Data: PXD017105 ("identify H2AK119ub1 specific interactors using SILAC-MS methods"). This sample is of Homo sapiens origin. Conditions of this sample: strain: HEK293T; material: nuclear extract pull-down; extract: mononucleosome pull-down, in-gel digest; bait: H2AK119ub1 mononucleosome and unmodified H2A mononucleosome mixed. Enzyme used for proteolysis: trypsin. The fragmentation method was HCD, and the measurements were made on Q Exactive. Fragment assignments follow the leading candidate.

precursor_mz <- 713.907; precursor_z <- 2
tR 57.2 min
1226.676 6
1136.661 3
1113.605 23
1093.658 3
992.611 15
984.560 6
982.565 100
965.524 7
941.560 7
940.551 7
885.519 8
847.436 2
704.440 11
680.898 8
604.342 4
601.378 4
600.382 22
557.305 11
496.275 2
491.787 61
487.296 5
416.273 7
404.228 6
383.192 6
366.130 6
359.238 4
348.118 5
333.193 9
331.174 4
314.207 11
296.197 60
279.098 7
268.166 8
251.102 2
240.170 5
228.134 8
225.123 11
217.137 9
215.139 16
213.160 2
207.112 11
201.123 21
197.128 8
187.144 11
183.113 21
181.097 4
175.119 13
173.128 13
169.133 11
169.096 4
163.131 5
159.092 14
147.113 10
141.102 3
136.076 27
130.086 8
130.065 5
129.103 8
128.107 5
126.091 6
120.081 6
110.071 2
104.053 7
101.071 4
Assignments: imm. Q (101.071), imm. M (104.053), imm. K(ac)-NH3 (126.091), a2 (173.128), y1 (175.119), b2-H2O (183.113), internal TI-CO (187.144), internal TI-H2O (197.128), b2 (201.123), internal TI (215.139), internal PK[Acetyl]-CO (240.170), internal PK[Acetyl] (268.166), b3-H2O (296.197), b3 (314.207), y3 (359.238), internal PK[Acetyl]D (383.192), y4 (487.296), y8++ (491.787), internal PK[Acetyl]DI (496.275), y9++ (557.305), y5 (600.382), y7 (885.519), y8 (982.565), y9 (1113.605), y10 (1226.676)
Match: VTIMPK[Acetyl]DIQLAR, 0.90
Modifications: acetylation on K6; Formula: C63H111N17O18S; Calculated monoisotopic mass: 1425.8014 Da; Cleavages seen: 8 of 11; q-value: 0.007; Measured neutral mass: 1425.799 Da; Order not shown by the fragments: V1-T2, K6-D7, L10-A11